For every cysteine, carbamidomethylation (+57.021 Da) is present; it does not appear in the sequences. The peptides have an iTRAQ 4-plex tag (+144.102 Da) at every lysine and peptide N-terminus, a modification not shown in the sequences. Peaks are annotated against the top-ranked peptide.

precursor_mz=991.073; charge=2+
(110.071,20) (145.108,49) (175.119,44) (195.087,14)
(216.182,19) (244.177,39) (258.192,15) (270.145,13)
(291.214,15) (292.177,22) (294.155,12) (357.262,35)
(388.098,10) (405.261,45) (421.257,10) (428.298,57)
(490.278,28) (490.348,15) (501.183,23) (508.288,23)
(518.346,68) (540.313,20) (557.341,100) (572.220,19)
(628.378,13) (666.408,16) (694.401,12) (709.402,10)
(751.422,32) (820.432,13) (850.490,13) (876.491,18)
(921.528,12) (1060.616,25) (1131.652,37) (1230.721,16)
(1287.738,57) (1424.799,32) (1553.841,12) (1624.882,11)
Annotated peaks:
Imm-H	110.071
tag ion	145.108
y1	175.119
internal HG	195.087
a1	216.182
b1	244.177
internal TAP	270.145
internal HGV	294.155
b2	357.262
b3	428.298
y5-NH3	540.313
b4	557.341
y6	628.378
a5	666.408
b5	694.401
b6	751.422
b7	850.490
y8	876.491
b8	921.528
y10	1060.616
y11	1131.652
y12	1230.721
y13	1287.738
b13	1424.799
y15	1553.841
y16	1624.882
Proposed sequence: VLAEHGVAALFTAPTAIR
Certainty: 99%
Other contenders: none
Elemental formula: C88[13C]3H149N24[15N]O24
Monoisotopic mass: 1980.1278 Da
Cleavages seen: 12 of 17
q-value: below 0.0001
Protein match: Acyl-CoA synthetase short-chain family member 3, mitochondrial (Acss3, Q14DH7)
Species: Mus musculus
Measured neutral mass: 1980.131 Da
Order not fixed by the main ion series: A9-L10, F11-T12, P14-I17

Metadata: Origin (species): Mus musculus. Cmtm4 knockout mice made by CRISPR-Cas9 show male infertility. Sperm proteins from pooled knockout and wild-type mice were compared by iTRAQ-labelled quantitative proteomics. Digested with trypsin. Spectra were acquired on Q Exactive.